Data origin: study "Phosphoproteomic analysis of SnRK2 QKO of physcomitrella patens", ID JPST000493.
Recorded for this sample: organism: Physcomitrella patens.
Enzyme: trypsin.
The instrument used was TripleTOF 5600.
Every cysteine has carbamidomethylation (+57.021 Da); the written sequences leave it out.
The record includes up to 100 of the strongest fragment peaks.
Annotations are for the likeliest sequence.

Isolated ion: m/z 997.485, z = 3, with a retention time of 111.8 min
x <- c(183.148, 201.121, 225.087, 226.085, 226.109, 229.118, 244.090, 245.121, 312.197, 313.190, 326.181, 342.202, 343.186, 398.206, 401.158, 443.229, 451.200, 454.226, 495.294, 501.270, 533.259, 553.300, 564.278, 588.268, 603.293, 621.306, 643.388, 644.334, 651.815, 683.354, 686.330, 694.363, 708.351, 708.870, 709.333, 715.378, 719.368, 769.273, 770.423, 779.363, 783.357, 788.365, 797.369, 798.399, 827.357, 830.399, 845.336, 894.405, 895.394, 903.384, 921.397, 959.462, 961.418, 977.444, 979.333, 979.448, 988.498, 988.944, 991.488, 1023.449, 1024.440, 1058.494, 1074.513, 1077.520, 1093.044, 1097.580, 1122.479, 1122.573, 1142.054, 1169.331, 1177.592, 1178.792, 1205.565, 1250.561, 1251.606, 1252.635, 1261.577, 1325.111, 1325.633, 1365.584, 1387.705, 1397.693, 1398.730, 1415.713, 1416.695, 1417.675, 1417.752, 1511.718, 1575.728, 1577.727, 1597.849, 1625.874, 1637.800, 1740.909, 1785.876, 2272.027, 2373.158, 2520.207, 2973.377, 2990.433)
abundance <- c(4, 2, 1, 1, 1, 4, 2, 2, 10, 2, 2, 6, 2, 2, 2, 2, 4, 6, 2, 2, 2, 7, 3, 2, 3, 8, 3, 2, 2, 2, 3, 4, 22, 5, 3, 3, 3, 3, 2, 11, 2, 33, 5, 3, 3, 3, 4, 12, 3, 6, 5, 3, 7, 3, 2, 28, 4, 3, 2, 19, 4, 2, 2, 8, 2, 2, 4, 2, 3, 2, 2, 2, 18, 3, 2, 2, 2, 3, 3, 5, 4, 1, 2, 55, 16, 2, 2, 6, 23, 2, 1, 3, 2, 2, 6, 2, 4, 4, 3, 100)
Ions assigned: 451.200 (y3), 564.278 (y4), 621.306 (y5), 779.363 (y7), 894.405 (y8), 1023.449 (y9), 1250.561 (y11), 1365.584 (y12), 1575.728 (y14), 788.365 (y14^2), 1785.876 (y16), 1093.044 (y19^2), 2373.158 (y21), 2520.207 (y22), 1325.111 (y23^2), 229.118 (b2), 342.202 (b3), 719.368 (b6), 1077.520 (b9), 1205.565 (b10), 603.293 (b10^2), 651.815 (b11^2), 1415.713 (b12), 708.351 (b12^2), 1625.874 (b14), 1740.909 (b15), 1142.054 (b20^2), 644.334 (y6-64), 715.378 (y7-64), 830.399 (y8-64), 1251.606 (y22-18^2), 1397.693 (b12-18), 201.121 (a2), 1597.849 (a14), 991.488 (p-18^3), 2990.433 (p), 454.226 (int(PIDQ)), 553.300 (int(PIDQV))
Putative peptide: DLLEFTSDRQPIPIDQVEDASGIM(ox)ER
Conf.: almost certain
Also possible: none
PTMs: oxidation on M24 | Chemical formula: C127H204N34O47S | Calculated mass: 2989.4339 Da | Explained intensity: 64% | Bond coverage: 19 of 25